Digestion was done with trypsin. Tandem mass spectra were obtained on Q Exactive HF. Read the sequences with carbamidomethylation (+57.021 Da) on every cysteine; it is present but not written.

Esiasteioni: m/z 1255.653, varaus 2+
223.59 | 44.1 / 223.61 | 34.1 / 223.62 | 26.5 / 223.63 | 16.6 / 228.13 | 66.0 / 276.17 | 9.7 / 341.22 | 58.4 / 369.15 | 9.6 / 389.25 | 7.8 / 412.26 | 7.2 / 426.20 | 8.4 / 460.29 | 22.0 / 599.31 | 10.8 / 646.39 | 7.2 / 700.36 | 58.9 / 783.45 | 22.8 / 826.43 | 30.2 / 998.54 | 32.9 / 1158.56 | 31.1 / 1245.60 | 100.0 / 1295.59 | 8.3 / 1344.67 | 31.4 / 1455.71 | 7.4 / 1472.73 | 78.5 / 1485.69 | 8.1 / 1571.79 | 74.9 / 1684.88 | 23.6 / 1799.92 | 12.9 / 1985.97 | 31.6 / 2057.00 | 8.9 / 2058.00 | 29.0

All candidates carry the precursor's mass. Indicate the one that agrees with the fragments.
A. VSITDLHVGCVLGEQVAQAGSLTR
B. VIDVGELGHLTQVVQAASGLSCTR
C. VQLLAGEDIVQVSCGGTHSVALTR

VQLLAGEDIVQVSCGGTHSVALTR, choice C. How many b and y ions does each candidate match? 2 for A, 1 for B and 18 for C.

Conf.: almost certain
Peak identities: 228.13 [b2], 276.17 [y2], 341.22 [b3], 389.25 [y3], 460.29 [y4], 646.39 [y6], 783.45 [y7], 826.43 [b8], 998.54 [y10], 1158.56 [y11], 1245.60 [y12], 1344.67 [y13], 1455.71 [y14-NH3], 1472.73 [y14], 1571.79 [y15], 1684.88 [y16], 1799.92 [y17], 1985.97 [y19], 2057.00 [y20]